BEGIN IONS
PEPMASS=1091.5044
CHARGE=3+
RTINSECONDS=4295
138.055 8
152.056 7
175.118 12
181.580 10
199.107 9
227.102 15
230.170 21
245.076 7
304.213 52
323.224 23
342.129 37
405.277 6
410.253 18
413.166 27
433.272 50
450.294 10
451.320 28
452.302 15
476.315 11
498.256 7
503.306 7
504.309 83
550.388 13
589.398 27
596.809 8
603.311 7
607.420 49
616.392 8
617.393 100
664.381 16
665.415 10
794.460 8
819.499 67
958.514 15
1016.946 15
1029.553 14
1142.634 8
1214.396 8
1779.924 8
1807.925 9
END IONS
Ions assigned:
175.12 y1+ +R
607.42 y2+ +K(tmtpro)
304.21 y2++
819.50 y4+ +PD
410.25 y4++
596.81 y7++ +EED
433.27 b1+ +(tmtpro)-Q
504.31 b2+ +A
617.39 b3+ +I
958.51 b6+ +PED
1029.55 b7+ +A
1142.63 b8+ +I
1016.95 y15-H3PO4++
405.28 a1+
476.32 a2+
589.40 a3+
199.11 internal PE-CO
227.10 internal PE
245.08 internal ED
342.13 internal PED
413.17 internal PEDA
Ranked matches:
#1 (tmtpro)-QAIPEDAIPEES(ph)GDEDEEDPDK(tmtpro)R, probability 0.90
PTMs: a TMTpro tag on the N-terminus, phosphorylation on S12 and a TMTpro tag on K22 | Chemical formula: C121[13C]14H213N30[15N]4O57P | Mass error: +0.3 ppm | Intensity explained: 74% | Bonds covered: 10 of 22 | Measured neutral mass: 3271.491 Da | Order not fixed by the main ion series: P4-D6, P9-D16, E17-D19, P20-D21

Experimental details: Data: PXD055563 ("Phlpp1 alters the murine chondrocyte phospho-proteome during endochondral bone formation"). The origin of the sample is Mus musculus. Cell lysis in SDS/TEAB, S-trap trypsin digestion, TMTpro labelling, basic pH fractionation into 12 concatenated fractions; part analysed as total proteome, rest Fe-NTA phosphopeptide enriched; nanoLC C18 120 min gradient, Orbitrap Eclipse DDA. Sample details: material: chondrocytes; extract: phosphopeptide enriched (Fe-NTA); fraction: 02. Protease used: trypsin.